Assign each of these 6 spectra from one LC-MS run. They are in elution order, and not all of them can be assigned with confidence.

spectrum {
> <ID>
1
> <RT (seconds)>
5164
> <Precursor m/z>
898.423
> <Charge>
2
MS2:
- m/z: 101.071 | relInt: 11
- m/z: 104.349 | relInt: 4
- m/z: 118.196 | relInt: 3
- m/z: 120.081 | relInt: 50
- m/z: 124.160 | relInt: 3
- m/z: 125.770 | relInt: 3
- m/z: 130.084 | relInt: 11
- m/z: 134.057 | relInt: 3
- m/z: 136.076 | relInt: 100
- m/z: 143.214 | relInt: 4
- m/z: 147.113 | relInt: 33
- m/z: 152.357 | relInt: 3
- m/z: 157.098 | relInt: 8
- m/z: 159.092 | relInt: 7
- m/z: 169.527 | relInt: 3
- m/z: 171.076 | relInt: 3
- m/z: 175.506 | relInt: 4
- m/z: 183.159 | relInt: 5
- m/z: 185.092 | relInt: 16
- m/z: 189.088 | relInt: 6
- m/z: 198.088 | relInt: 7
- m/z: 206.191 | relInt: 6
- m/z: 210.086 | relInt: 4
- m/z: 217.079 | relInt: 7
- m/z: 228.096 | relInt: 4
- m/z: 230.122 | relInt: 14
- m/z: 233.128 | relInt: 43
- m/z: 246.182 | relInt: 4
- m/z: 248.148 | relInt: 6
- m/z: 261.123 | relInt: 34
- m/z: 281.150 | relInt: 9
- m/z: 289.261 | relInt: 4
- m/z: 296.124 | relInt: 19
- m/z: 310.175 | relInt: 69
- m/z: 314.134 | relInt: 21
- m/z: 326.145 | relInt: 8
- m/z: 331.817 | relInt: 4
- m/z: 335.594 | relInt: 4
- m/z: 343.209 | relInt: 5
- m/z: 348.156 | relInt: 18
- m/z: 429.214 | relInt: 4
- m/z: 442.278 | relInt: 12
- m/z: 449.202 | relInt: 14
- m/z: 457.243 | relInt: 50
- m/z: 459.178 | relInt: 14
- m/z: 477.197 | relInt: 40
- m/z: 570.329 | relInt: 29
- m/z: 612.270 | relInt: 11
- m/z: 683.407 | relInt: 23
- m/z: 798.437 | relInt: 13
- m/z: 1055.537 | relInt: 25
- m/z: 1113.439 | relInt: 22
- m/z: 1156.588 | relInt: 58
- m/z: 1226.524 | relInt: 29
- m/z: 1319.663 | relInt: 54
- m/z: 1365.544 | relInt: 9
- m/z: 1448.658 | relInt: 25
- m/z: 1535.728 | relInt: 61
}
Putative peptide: unknown

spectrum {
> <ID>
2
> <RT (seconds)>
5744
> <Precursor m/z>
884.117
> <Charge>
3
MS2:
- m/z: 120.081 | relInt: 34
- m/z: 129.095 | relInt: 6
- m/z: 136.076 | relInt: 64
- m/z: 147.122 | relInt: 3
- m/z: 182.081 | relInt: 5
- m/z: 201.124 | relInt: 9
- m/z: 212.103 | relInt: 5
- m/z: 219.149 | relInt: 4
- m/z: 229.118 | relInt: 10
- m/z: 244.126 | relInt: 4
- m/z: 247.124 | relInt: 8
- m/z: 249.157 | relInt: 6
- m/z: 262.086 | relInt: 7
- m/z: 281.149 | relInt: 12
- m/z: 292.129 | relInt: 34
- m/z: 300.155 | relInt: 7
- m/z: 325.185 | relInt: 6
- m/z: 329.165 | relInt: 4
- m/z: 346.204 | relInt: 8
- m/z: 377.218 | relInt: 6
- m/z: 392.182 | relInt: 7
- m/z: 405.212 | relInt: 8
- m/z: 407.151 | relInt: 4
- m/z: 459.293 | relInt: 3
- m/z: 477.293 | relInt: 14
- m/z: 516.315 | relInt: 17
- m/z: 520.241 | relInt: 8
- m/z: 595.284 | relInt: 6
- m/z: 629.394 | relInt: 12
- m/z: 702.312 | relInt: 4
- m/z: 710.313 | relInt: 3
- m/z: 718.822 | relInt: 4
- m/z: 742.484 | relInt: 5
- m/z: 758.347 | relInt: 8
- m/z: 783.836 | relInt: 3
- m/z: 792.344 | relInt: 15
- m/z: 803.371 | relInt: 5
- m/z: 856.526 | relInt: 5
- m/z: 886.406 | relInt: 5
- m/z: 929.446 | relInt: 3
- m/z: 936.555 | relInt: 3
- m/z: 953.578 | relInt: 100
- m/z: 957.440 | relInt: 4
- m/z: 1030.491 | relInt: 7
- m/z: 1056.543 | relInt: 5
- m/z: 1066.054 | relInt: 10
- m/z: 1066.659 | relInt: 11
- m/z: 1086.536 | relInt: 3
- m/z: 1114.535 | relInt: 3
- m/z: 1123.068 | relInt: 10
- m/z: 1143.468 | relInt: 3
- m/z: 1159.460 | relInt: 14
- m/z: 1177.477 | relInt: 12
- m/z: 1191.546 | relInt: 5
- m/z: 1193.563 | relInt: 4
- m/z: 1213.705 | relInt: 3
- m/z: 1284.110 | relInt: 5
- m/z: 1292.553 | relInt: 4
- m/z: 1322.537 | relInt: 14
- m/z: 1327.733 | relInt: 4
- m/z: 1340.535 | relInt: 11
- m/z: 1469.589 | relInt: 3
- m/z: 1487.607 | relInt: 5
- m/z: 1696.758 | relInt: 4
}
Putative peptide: GAYIDPNKGNYENM[Oxidation]LPNLLGLQAK isolated at M+1 [confident, 99%]
Theoretical neutral mass: 2648.3268 Da
Intensity explained: 64%
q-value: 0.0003
Peaks accounted for:
y3+: 346.20
y4+: 459.29
y5+: 516.32
y6+: 629.39
y7+: 742.48
y8+: 856.53
y9+: 953.58
y9++: 477.29
y10+: 1066.66
y11+: 1213.71
y12+: 1327.73
y20++: 1123.07
b3+: 292.13
b4+: 405.21
b5+: 520.24
b10+: 1030.49
b11+: 1193.56
b13++: 718.82
b14++: 792.34
b15+: 1696.76
y2-NH3+: 201.12
y9-NH3+: 936.56
y19-H2O++: 1056.54
b13-NH3++: 710.31
b14-NH3++: 783.84
a4+: 377.22
int. PN: 212.10
int. ID: 229.12
int. NM[Oxidation]: 262.09
int. LPN: 325.19
int. YID: 392.18
imm(Y): 136.08

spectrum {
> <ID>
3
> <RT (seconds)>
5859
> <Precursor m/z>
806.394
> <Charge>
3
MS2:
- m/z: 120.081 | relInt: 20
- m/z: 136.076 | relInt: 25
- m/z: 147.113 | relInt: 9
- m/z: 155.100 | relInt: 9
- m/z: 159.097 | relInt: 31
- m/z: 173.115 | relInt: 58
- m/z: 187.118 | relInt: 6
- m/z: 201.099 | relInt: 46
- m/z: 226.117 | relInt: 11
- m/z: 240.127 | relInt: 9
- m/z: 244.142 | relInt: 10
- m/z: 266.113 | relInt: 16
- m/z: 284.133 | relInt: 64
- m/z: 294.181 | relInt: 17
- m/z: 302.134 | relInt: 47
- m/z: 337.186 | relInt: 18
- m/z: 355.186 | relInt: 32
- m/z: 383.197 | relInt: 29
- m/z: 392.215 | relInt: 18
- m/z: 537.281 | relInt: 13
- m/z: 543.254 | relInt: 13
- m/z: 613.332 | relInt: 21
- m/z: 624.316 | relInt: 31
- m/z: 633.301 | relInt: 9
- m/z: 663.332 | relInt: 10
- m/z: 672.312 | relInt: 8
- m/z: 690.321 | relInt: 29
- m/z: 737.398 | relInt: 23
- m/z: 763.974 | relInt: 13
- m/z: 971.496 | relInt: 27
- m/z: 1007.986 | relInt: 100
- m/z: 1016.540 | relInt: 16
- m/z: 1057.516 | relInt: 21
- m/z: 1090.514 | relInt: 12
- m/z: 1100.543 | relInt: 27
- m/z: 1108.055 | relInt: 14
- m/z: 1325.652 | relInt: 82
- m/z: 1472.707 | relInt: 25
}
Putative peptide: EATVGGGDQKFPQEYAISGWFK isolated at M+2 [confident, 99%]
Theoretical neutral mass: 2414.1543 Da
Intensity explained: 56%
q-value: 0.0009
Peaks accounted for:
y1+: 147.11
y2+: 294.18
y4+: 537.28
y5+: 624.32
y6+: 737.40
y8+: 971.50
y9+: 1100.54
y11+: 1325.65
y11++: 663.33
y12+: 1472.71
y18++: 1007.99
y19++: 1057.52
y20++: 1108.06
b3+: 302.13
b11+: 1090.51
b4-H2O+: 383.20
int. PQ: 226.12
imm(F): 120.08
imm(Y): 136.08

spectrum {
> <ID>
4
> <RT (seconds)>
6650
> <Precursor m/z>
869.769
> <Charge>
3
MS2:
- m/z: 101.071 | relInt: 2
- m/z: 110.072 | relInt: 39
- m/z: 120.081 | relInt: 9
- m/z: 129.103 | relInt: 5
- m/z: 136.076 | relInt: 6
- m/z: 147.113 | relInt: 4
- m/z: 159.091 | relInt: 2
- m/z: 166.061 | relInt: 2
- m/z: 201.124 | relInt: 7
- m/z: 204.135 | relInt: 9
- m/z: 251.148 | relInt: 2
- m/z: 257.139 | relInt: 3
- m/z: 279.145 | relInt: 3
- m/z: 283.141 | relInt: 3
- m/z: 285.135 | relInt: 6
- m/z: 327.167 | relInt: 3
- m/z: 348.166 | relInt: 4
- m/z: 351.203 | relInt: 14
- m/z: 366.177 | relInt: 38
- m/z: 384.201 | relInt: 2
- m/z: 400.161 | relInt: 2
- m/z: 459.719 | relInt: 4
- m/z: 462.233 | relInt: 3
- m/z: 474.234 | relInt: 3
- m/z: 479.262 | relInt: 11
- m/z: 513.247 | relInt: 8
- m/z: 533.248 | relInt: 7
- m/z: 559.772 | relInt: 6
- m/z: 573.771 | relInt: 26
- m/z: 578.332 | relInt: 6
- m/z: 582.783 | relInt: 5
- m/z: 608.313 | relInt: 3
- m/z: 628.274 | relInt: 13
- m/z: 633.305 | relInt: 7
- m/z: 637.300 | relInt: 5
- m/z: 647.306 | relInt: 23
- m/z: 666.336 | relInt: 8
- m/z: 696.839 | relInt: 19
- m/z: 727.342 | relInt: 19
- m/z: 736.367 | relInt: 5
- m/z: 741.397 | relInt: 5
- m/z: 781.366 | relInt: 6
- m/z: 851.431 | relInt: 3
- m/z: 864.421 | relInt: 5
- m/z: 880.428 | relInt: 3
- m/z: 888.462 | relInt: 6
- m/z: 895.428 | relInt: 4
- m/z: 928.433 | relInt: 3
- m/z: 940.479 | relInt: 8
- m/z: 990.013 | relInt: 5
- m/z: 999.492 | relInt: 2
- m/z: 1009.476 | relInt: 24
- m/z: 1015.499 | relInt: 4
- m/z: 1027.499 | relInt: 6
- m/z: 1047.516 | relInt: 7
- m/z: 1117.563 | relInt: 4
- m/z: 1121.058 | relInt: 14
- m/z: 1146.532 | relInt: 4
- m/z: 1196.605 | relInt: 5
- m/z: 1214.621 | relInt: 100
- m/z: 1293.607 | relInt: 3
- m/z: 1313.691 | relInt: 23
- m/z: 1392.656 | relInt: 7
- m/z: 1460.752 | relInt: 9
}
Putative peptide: DIHFDVPANHFVPTQFYVQFGK isolated at M+1 [confident, 99%]
Theoretical neutral mass: 2605.2754 Da
Intensity explained: 87%
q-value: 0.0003
Source protein: Uncharacterized protein (PSON_ATCC_30995.1.T0110474, A0A8S1KU80)
Peaks accounted for:
y1+: 147.11
y2+: 204.14
y3+: 351.20
y4+: 479.26
y5+: 578.33
y6+: 741.40
y7+: 888.46
y9+: 1117.56
y10+: 1214.62
y11+: 1313.69
y12+: 1460.75
y16++: 940.48
y17++: 990.01
y19++: 1121.06
b3+: 366.18
b4+: 513.25
b5+: 628.27
b6+: 727.34
b8+: 895.43
b9+: 1009.48
b10+: 1146.53
b10++: 573.77
b11+: 1293.61
b11++: 647.31
b12++: 696.84
y1-H2O+: 129.10
y4-NH3+: 462.23
y8-NH3+: 999.49
y10-H2O+: 1196.61
b3-H2O+: 348.17
b13-H2O++: 736.37
a2+: 201.12
int. IH: 251.15
int. HF-CO: 257.14
int. PAN: 283.14
int. HF: 285.14
int. PTQ: 327.17
int. HFV: 384.20
int. HFD: 400.16
int. PTQF: 474.23
int. PTQFY: 637.30
int. PANHFV: 666.34
imm(Q): 101.07
imm(H): 110.07
imm(F): 120.08
imm(Y): 136.08

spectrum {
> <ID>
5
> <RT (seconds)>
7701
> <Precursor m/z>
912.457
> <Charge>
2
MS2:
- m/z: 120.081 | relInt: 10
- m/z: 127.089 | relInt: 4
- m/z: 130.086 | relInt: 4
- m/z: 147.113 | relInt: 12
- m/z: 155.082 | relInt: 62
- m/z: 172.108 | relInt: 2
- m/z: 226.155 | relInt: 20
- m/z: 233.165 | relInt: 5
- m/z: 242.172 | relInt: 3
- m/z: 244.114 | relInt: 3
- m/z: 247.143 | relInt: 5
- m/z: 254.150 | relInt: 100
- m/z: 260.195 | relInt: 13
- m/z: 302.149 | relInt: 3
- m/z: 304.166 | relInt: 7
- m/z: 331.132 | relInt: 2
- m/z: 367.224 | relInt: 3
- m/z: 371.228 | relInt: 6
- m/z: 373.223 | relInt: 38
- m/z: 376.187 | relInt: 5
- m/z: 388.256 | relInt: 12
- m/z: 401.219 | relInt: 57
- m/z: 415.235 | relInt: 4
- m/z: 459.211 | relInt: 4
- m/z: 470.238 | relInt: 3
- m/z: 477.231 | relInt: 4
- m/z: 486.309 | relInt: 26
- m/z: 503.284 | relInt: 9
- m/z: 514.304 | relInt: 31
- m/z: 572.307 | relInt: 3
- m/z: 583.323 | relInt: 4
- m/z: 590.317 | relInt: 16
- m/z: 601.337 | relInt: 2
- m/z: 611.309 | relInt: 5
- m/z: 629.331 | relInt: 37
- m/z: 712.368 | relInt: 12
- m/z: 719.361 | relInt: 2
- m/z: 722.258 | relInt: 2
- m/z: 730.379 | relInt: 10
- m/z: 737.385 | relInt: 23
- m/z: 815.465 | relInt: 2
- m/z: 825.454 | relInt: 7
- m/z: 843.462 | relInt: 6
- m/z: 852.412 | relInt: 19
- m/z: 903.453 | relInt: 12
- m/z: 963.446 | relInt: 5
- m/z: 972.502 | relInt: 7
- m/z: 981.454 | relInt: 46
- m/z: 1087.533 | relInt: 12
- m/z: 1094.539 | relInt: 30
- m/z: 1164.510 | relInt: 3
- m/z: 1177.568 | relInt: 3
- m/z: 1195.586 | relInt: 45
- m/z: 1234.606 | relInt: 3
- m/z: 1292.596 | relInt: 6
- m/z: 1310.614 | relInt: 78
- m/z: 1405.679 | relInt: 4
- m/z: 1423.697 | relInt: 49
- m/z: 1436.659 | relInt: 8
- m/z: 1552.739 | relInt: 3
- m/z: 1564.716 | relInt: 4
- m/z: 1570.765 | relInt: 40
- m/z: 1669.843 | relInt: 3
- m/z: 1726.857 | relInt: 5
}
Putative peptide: PGVFLDTIEDFSDQLK [confident, 99%]
Theoretical neutral mass: 1822.8989 Da
Intensity explained: 95%
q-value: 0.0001
Peaks accounted for:
y1+: 147.11
y2+: 260.20
y3+: 388.26
y4+: 503.28
y5+: 590.32
y6+: 737.39
y7+: 852.41
y8+: 981.45
y9+: 1094.54
y10+: 1195.59
y11+: 1310.61
y12+: 1423.70
y13+: 1570.77
y14+: 1669.84
y15+: 1726.86
b2+: 155.08
b3+: 254.15
b4+: 401.22
b5+: 514.30
b6+: 629.33
b7+: 730.38
b8+: 843.46
b9+: 972.50
b10+: 1087.53
b11+: 1234.61
b13+: 1436.66
b14+: 1564.72
y1-NH3+: 130.09
y3-NH3+: 371.23
y5-H2O+: 572.31
y8-H2O+: 963.45
y10-H2O+: 1177.57
y11-H2O+: 1292.60
y12-H2O+: 1405.68
b7-H2O+: 712.37
b8-H2O+: 825.45
a2+: 127.09
a3+: 226.16
a4+: 373.22
a5+: 486.31
a6+: 601.34
a8+: 815.47
precursor-H2O++: 903.45
int. VF: 247.14
int. GVF: 304.17
int. FLD: 376.19
int. DTIE: 459.21
imm(F): 120.08

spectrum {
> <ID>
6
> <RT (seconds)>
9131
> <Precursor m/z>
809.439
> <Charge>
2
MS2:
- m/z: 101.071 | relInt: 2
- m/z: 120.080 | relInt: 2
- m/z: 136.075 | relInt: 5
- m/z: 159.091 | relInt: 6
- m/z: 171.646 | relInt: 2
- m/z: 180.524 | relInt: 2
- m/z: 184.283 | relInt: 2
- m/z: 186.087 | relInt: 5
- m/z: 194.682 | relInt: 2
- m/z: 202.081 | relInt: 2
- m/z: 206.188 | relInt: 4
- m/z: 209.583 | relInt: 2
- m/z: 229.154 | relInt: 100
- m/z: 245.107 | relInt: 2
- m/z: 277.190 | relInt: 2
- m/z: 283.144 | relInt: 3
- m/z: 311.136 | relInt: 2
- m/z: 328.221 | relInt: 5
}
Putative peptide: GQQSFLAILGSGMVPL [unlikely, 35%]
Peaks accounted for:
y2+: 229.15
y3+: 328.22
b2+: 186.09
int. GSG: 202.08
imm(Q): 101.07
imm(F): 120.08

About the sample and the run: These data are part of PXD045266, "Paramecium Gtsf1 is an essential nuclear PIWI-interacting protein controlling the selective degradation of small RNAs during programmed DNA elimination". Organism of origin: Paramecium triaurelia. Recorded for this sample: strain: 51; material: whole cells; time: about 1.5 h before onset of autogamy; extract: anti-FLAG immunoprecipitation. The peptides result from digestion with trypsin. Analysis was carried out on LTQ Orbitrap Elite.